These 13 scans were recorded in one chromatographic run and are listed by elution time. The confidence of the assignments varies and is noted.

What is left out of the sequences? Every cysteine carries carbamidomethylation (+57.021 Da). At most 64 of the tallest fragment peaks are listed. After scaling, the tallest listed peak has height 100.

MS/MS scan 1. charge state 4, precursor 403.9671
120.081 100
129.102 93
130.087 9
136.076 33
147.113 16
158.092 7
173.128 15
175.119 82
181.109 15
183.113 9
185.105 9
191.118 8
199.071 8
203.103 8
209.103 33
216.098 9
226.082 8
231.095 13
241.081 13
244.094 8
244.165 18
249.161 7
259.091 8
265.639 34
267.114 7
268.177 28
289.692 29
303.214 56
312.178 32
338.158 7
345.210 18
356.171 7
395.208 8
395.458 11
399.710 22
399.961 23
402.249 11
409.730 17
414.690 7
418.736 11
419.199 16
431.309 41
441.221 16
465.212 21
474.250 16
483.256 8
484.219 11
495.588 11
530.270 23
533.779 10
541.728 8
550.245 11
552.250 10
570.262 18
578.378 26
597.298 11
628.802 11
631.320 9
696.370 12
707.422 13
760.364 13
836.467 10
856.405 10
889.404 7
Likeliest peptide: KRFDTEEEFKKR - 99%
Theoretical neutral mass: 1611.8369 Da
Order not shown by the fragments: R2-D4
Marked peaks: y1 175.119 | y2 303.214 | y3 431.309 | y4 578.378 | y4^2 289.692 | y5 707.422 | y6 836.467 | y6^2 418.736 | y7^2 483.256 | y8^2 533.779 | y11^3 495.588 | y1-NH3 158.092 | y5-H2O^2 345.210 | y6-H2O^2 409.730 | y7-H2O^2 474.250 | b2-NH3 268.177 | b4-NH3 530.270 | b4-NH3^2 265.639 | b5-NH3 631.320 | b6-NH3 760.364 | b7-NH3 889.404 | precursor-NH3^4 399.710 | int. TE-CO 203.103 | int. TE 231.095 | int. EE-H2O 241.081 | int. EE 259.091 | Imm-F 120.081 | precursor-NH3^4 isotope 399.961

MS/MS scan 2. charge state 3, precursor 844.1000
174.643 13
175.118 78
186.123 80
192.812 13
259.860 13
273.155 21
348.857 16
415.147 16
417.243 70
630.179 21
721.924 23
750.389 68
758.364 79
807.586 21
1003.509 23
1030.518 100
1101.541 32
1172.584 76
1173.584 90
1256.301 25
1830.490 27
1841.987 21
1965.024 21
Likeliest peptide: GKSTEEARKELQAAGKSPEDLER via the M+1 peak - 90%
Theoretical neutral mass: 2528.2831 Da
Order not shown by the fragments: G1-K2, T4-Q12, G15-S17, P18-D20, L21-E22
Marked peaks: y1 175.118 | y3 417.243 | y6 758.364 | y9 1030.518 | y10 1101.541 | y11 1172.584 | b2 186.123 | b3 273.155 | b14^2 750.389 | y11 isotope 1173.584

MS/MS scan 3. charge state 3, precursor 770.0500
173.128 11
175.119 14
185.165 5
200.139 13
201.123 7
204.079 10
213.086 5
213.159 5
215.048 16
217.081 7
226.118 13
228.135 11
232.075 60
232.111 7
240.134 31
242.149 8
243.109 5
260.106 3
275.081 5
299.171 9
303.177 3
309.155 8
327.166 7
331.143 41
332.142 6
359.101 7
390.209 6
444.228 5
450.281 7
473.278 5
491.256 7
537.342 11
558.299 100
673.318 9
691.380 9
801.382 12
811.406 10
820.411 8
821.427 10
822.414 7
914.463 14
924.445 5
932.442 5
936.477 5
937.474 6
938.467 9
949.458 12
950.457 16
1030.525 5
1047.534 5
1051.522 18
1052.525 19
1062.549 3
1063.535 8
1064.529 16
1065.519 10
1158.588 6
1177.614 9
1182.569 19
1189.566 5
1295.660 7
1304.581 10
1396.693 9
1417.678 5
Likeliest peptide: ACVLQNPQTIMHIQDPASQR via the M+1 peak - 85%
Theoretical neutral mass: 2306.1260 Da
Order not shown by the fragments: A1-C2, Q5-N6, P7-Q8, P16-A17
Marked peaks: y1 175.119 | y2 303.177 | y3 390.209 | y5 558.299 | y6 673.318 | y7 801.382 | y8 914.463 | y9 1051.522 | y10 1182.569 | y11 1295.660 | y12 1396.693 | y14^2 811.406 | b2 232.075 | b3 331.143 | b4 444.228 | b17-H2O^2 950.457 | a2 204.079 | int. VL-CO 185.165 | int. DP 213.086 | int. VL 213.159 | int. PQ 226.118 | int. CV-CO 232.111 | int. LQ 242.149 | int. QN 243.109 | int. CV 260.106 | int. PQT-H2O 309.155 | int. PQT 327.166 | y9 isotope 1052.525

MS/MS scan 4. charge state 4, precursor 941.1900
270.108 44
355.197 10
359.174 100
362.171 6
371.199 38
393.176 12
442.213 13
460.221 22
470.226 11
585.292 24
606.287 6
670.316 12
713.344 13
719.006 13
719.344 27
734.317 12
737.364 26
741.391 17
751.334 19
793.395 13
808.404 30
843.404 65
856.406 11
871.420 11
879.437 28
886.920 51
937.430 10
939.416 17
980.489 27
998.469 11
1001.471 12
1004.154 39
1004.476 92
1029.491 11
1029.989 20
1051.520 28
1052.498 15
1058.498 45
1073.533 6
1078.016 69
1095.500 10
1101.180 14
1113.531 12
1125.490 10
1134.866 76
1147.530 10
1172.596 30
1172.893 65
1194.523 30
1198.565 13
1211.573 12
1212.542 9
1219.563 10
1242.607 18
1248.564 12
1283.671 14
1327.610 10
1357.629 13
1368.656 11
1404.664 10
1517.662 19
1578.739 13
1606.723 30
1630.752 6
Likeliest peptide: NMITQYWPDRETAPGDISPYTIPEEDRHCIR via the M+1 peak - 90%
Theoretical neutral mass: 3759.7410 Da
Order not shown by the fragments: N1-I3, P8-D9, R10-T12, G15-I17, P19-Y20, P23-E25, H28-R31
Marked peaks: y4 585.292 | y5 741.391 | y5^2 371.199 | y6 856.406 | y9 1211.573 | y9^2 606.287 | y10^3 442.213 | y11^2 713.344 | y13^2 843.404 | y14^2 886.920 | y17^2 1029.491 | y18^2 1078.016 | y18^3 719.006 | y19^2 1113.531 | y22^3 871.420 | y25^3 1004.154 | y26^3 1058.498 | y27^3 1101.180 | y28^3 1134.866 | b3 359.174 | b4 460.221 | b6 751.334 | b7 937.430 | b13 1606.723 | y9-NH3 1194.523 | y21-H2O^2 1219.563 | y26-NH3^2 1578.739 | b6-NH3 734.317 | b12-H2O 1517.662 | int. PGD 270.108 | int. PYT 362.171 | int. TQY 393.176 | int. PGDIS 470.226 | int. PDRETA 670.316 | y18^3 isotope 719.344 | y17^2 isotope 1029.989

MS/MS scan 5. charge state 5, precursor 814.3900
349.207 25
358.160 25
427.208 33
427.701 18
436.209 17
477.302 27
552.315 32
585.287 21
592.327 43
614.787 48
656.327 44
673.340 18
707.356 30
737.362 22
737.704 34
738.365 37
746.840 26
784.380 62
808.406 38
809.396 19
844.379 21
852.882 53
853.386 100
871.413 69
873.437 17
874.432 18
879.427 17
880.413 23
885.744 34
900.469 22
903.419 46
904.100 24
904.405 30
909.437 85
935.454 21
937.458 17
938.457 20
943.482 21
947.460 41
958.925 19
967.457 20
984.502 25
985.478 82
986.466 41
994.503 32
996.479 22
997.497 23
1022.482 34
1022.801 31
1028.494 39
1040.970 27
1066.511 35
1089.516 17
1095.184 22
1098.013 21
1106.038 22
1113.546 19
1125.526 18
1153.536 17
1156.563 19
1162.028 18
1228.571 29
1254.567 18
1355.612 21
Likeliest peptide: TPKEEAQSLEDLAGFKELFQTPDHTEESTTDDKTTK via the M+1 peak - 90%
Theoretical neutral mass: 4065.9179 Da
Order not shown by the fragments: T1-E5, L12-A13, G14-K16, F19-Q20, P22-D23, T34-K36
Marked peaks: y3 349.207 | y4 477.302 | y5 592.327 | y6 707.356 | y7 808.406 | y8 909.437 | y9 996.479 | y10 1125.526 | y11 1254.567 | y12 1355.612 | y13^2 746.840 | y15^2 852.882 | y16^2 903.419 | y18^2 1040.970 | y20^2 1162.028 | y23^3 885.744 | y26^3 985.478 | y27^3 1028.494 | y29^3 1095.184 | b5 585.287 | b6 656.327 | b7 784.380 | b8 871.413 | b8^2 436.209 | b9 984.502 | b10 1113.546 | b11 1228.571 | b11^2 614.787 | b17^2 937.458 | b25^3 938.457 | y15-NH3^2 844.379 | y17-NH3^2 958.925 | y20-NH3^2 1153.536 | b8-H2O^2 427.208 | b8-NH3^2 427.701 | b9-NH3 967.457 | int. LED 358.160 | y15^2 isotope 853.386

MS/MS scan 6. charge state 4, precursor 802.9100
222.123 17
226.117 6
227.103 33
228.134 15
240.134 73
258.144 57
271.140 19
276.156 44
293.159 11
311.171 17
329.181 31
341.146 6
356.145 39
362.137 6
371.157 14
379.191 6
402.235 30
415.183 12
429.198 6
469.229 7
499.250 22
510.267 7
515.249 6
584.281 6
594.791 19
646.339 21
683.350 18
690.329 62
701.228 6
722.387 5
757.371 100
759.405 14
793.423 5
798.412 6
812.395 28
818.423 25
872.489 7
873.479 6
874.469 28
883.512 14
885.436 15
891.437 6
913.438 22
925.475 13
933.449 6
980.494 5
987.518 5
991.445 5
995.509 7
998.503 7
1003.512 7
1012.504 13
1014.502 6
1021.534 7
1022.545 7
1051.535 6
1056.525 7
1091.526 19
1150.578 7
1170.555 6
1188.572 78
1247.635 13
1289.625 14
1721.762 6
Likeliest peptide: EKAQALEDLAGFKELFQTPGTDKPTTDEK via the M+1 peak - 90%
Theoretical neutral mass: 3206.5983 Da
Order not shown by the fragments: E1-K2, Q4-D8, L9-Q17, G20-T21, P24-D27, E28-K29
Marked peaks: y2 276.156 | y6 690.329 | y7 818.423 | y8 933.449 | y10 1091.526 | y11 1188.572 | y11^2 594.791 | y12 1289.625 | b2 258.144 | b3 329.181 | b8 885.436 | y11-H2O 1170.555 | b2-H2O 240.134 | b3-H2O 311.171 | b5-H2O 510.267 | b9-H2O 980.494 | b10-H2O 1051.535 | b14-NH3^2 757.371 | int. AQA 271.140 | int. PGTD 371.157 | int. PTTD 415.183 | int. ALED 429.198 | int. PGTDK 499.250

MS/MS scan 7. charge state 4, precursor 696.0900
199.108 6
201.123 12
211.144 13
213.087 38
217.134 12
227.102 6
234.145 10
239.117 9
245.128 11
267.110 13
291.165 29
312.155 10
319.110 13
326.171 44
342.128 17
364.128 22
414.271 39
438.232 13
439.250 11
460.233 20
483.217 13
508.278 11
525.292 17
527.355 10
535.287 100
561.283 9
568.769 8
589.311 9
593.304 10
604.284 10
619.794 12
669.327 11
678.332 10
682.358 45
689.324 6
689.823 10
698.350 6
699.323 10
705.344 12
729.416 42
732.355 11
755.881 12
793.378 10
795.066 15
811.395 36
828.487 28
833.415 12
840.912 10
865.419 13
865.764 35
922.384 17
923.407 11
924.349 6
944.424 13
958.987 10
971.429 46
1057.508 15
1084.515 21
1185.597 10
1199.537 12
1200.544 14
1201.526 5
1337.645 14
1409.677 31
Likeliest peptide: WPDLQ[+0.9840]SHHELKPLDICEFPFGSK - 85%; else WPDLQSHHELKPLDICEFPFGSK via the M+1 peak - 15%
Either deamidation, or the instrument picked a heavier isotope.
Theoretical neutral mass: 2780.3268 Da
Order not shown by the fragments: L4-H7, H8-K11, P12-L13, S22-K23
Marked peaks, assuming the first: y2 234.145 | y3 291.165 | y4 438.232 | y5 535.287 | y6 682.358 | y7 811.395 | y8 971.429 | y9 1084.515 | y10 1199.537 | y12 1409.677 | y12^2 705.344 | y16^2 958.987 | y20^3 795.066 | y21^3 833.415 | y22^3 865.764 | y7-H2O 793.378 | b11-NH3^2 678.332 | b14-NH3^2 840.912 | int. PL 211.144 | int. PD 213.087 | int. FP-CO 217.134 | int. FP 245.128 | int. HE 267.110 | int. PDL 326.171 | y10 isotope 1200.544

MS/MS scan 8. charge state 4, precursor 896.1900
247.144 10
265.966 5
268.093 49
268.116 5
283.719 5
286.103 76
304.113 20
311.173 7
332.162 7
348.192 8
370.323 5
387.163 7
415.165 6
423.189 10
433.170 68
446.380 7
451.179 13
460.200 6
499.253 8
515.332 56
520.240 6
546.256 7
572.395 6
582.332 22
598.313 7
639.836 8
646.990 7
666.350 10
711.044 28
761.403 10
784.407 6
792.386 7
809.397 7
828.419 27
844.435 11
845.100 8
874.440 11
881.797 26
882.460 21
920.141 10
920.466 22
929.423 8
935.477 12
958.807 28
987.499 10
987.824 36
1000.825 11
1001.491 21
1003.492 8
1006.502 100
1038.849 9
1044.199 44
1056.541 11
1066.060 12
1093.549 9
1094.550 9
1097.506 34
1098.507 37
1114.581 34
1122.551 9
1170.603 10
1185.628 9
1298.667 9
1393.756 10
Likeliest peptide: DTSFLGSDDIGNIDVREPELEDLTRYDVGAIR via the M+1 peak - 60%; else DTSFLGSDDIGN[+0.9840]IDVREPELEDLTRYDVGAIR - 30%
Either deamidation, or the instrument picked a heavier isotope.
Marked peaks, assuming the first: y5 515.332 | y10^2 582.332 | y11^2 639.836 | y18^2 1066.060 | y18^3 711.044 | y23^3 881.797 | y24^3 920.141 | y26^3 987.499 | y27^3 1006.502 | y28^3 1044.199 | b3 304.113 | b4 451.179 | b30^3 1098.507 | y19-H2O^2 1114.581 | b3-H2O 286.103 | b4-H2O 433.170 | b5-H2O 546.256 | a4 423.189 | int. SFL 348.192

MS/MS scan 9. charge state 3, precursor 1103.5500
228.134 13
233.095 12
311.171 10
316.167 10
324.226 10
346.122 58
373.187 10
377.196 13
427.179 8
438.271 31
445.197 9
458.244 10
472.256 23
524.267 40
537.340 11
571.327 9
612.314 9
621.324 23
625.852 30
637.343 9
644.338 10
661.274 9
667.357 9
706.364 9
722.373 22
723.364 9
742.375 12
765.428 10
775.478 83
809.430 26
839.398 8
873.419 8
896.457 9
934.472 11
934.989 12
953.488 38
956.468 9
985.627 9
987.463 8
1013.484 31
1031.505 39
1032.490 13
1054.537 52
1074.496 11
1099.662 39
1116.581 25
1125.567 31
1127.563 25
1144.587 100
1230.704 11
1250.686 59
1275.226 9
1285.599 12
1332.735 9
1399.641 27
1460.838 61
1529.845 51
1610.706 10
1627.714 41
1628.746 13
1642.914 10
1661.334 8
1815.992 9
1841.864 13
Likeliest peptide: AIYHSLGMTGIPIINVNNNCATGSTALFMAR via the M+1 peak - 60%; else AIYHSLGMTGIPIIN[+0.9840]VNNNCATGSTALFMAR - 30%
Either deamidation, or the instrument picked a heavier isotope.
Marked peaks, assuming the first: y3 377.196 | y4 524.267 | y5 637.343 | y7 809.430 | y8 896.457 | y9 953.488 | y10 1054.537 | y11 1125.567 | y12 1285.599 | y13 1399.641 | y15 1627.714 | b7 742.375 | b8 873.419 | b10 1031.505 | b11 1144.587 | b12^2 621.324 | b21^2 1127.563 | y15-NH3 1610.706 | b6-H2O 667.357 | b9-H2O 956.468 | b10-H2O 1013.484 | b12-H2O^2 612.314 | a11 1116.581 | int. IN 228.134 | int. MT 233.095 | int. IPI 324.226 | int. PIIN 438.271 | int. PIINV 537.340

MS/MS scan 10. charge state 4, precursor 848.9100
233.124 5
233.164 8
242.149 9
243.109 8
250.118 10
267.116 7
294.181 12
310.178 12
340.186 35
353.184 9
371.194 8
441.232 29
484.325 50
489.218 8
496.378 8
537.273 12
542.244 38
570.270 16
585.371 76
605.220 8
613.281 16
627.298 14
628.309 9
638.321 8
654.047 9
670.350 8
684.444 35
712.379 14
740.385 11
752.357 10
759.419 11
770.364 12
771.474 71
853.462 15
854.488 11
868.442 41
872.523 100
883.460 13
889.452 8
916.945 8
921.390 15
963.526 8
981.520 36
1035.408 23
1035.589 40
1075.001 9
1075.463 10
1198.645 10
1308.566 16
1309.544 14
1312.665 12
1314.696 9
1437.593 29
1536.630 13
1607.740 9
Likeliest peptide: GKNQAFIEMNTEEAAN[+0.9840]TMVNYYTSVTPVLR - 25%; else GKNQAFIEMN[+0.9840]TEEAANTMVNYYTSVTPVLR - 25%; else GKNQAFIEMNTEEAANTMVN[+0.9840]YYTSVTPVLR - 15%; else GKN[+0.9840]QAFIEMNTEEAANTMVNYYTSVTPVLR - 15%
The fragments leave the site open.
Marked peaks, assuming the first: y4 484.325 | y5 585.371 | y6 684.444 | y7 771.474 | y8 872.523 | y9 1035.589 | y10 1198.645 | y11 1312.665 | b7 759.419 | b6-H2O 628.309

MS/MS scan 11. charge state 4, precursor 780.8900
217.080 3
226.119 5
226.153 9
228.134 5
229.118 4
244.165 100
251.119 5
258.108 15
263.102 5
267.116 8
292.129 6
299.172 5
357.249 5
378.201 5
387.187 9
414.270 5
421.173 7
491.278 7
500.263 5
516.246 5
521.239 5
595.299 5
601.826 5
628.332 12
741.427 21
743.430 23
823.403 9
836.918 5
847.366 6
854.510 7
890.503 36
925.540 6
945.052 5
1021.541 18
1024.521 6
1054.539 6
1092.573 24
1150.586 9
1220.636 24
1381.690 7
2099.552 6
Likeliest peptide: HKNSQLDKN[+0.9840]SEVYQEVQAMFDTLGIPK - 60%; else HKNSQLDKNSEVYQ[+0.9840]EVQAMFDTLGIPK - 20%; else HKNSQLDKNSEVYQEVQAMFDTLGIPK via the M+1 peak - 5%
Marked peaks, assuming the first: y2 244.165 | y3 357.249 | y4 414.270 | y7 743.430 | y8 890.503 | y9 1021.541 | y10 1092.573 | y11 1220.636 | b5 595.299 | b7 823.403 | b12 1381.690 | y2-H2O 226.153 | y11-H2O^2 601.826 | int. VQ 228.134 | int. LD 229.118 | int. QE 258.108 | int. FD 263.102 | int. YQ 292.129 | int. VQA 299.172 | int. DTLG 387.187 | int. YQE 421.173

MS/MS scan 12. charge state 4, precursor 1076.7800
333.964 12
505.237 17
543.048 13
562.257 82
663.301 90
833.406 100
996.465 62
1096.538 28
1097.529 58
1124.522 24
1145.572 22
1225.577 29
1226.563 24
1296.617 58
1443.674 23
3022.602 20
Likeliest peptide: RCPHPLTFDVNNPLHLDYVMAAANLFAQTYGLTGSQDR via the M+1 peak - 80%
Marked peaks: y4 505.237 | y5 562.257 | y6 663.301 | y8 833.406 | y9 996.465 | y10 1097.529 | y11 1225.577 | y12 1296.617 | y13 1443.674 | b9 1124.522 | a9 1096.538

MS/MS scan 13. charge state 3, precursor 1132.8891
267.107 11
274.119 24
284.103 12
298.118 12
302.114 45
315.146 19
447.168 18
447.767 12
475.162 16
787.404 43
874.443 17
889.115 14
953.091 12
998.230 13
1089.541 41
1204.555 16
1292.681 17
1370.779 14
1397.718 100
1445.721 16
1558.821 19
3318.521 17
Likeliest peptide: [+42.0106]-MDWQPDEQGLQQVLQLLKDSQSPNTATQR - 90%
Theoretical neutral mass: 3395.6416 Da
Order not shown by the fragments: M1-W3, P5-Q15, L17-K18, S20-Q21, P23-R29
Marked peaks: y7 787.404 | y8 874.443 | y10 1089.541 | y11 1204.555 | y13 1445.721 | y14 1558.821 | y25^2 1397.718 | b3 475.162 | a3 447.168 | int. DW-CO 274.119 | int. DW 302.114 | int. WQ 315.146

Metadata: Taxonomy: Homo sapiens. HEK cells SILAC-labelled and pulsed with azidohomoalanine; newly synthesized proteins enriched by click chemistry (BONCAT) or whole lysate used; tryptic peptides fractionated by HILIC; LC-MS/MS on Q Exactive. Sample conditions: material: cultured cells; fraction: HILIC fraction 14. Digestion protease: trypsin. The data were collected using HCD fragmentation.